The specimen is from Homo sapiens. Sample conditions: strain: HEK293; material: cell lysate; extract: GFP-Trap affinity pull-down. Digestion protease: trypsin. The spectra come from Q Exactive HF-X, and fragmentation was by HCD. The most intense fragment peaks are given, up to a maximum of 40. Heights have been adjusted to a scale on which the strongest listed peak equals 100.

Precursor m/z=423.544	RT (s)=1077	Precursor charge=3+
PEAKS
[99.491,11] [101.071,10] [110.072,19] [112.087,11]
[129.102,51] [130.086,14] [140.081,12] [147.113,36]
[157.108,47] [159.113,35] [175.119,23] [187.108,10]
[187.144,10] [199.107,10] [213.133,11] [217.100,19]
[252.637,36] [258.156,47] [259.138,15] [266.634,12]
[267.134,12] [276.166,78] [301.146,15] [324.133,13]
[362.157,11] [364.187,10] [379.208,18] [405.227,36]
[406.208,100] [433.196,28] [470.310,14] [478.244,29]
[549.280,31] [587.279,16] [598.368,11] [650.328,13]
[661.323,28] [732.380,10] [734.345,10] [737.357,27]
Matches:
* HSHAVSTAAMTR (0.99)
PTMs: none | Molecular formula: C51H85N19O17S | Share of listed intensity explained: 45% | Backbone bonds with an ion: 8 of 11 | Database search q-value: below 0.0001 | From protein: Host cell factor 1 (HCFC1, P51610) | Position in protein: 1233-1244 | Species: Homo sapiens | Precursor neutral mass: 1267.610 Da | Order not fixed by the main ion series: H1-H3, A9-M10
Peaks accounted for:
m/z 175.12: y1
m/z 276.17: y2
m/z 478.24: y4
m/z 549.28: y5
m/z 650.33: y6
m/z 737.36: y7
m/z 362.16: b3
m/z 433.20: b4
m/z 217.10: b4++
m/z 266.63: b5++
m/z 157.11: y1-H2O
m/z 258.16: y2-H2O
m/z 259.14: y2-NH3
m/z 301.15: b6-H2O++
m/z 110.07: Imm-H
m/z 112.09: Imm-R-NH3